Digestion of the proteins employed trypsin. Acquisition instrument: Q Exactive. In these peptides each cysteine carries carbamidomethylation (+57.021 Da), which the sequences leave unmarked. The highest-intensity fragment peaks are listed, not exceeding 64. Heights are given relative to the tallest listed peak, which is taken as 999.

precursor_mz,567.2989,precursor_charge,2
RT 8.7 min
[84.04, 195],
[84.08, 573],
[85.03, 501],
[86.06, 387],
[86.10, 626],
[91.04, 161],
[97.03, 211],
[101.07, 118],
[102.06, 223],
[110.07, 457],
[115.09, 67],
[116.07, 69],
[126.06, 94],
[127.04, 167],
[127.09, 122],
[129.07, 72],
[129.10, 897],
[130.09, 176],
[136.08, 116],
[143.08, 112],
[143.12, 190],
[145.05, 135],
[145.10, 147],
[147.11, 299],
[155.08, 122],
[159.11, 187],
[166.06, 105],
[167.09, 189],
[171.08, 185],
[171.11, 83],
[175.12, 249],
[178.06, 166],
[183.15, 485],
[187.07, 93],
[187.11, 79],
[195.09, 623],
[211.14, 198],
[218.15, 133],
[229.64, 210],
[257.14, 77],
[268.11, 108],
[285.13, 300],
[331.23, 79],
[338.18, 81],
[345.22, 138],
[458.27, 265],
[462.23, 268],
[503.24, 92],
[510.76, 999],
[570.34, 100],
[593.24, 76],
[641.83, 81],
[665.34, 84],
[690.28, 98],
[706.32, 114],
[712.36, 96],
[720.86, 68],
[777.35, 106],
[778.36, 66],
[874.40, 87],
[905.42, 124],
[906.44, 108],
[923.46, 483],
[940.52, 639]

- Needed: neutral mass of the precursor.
  (m/z − 1.00728) × 2 = 1132.583 Da.

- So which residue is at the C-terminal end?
  K = lysine.

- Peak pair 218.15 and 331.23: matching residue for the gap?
  Observed difference: 113.08. Matching residue: leucine or isoleucine (L/I). Residue mass: 113.08.

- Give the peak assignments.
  {"y1 +K": 147.11, "y2 +A": 218.15, "y3 +L": 331.23, "y6 +HED": 712.36, "y8 +PN": 923.46, "y8^2+": 462.23, "y9^2+ +P": 510.76, "b2 +LP": 211.14, "y1-18": 129.10, "y1-17": 130.09, "a2": 183.15, "internal PPNHED": 690.28, "internal PNHEDL": 706.32, "imm. E-18": 84.04, "imm. K-17": 84.08, "imm. L/I": 86.10, "imm. E": 102.06, "imm. H": 110.07}

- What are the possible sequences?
  LPPNHEDLAK - 99%

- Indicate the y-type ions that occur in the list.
  y1, y2, y3, y6, y8 and y9.

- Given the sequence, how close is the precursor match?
  Calculated m/z: 567.3011; error: -3.9 ppm.